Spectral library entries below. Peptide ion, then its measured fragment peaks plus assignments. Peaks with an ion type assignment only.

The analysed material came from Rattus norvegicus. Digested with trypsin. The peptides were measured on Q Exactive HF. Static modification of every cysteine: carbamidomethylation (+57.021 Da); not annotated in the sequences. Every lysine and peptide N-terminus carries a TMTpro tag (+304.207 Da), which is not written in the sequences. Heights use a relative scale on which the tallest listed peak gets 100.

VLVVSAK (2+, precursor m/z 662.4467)
213.160	1	internal LV
305.214	16	whole tag
376.288	17	a1
404.283	44	b1
451.320	20	y1
489.371	3	a2
517.367	36	b2
522.357	13	y2
588.440	4	a3
591.377	1	y3-H2O
609.389	34	y3
616.435	43	b3
653.442	1	prec-H2O^2
687.509	2	a4
690.446	1	y4-H2O
708.457	30	y4
715.503	29	b4
784.524	3	b5-H2O
802.535	13	b5
807.525	17	y5
855.562	6	b6-H2O
873.573	4	b6
920.609	24	y6
1323.885	100	prec
ID confidence: 99%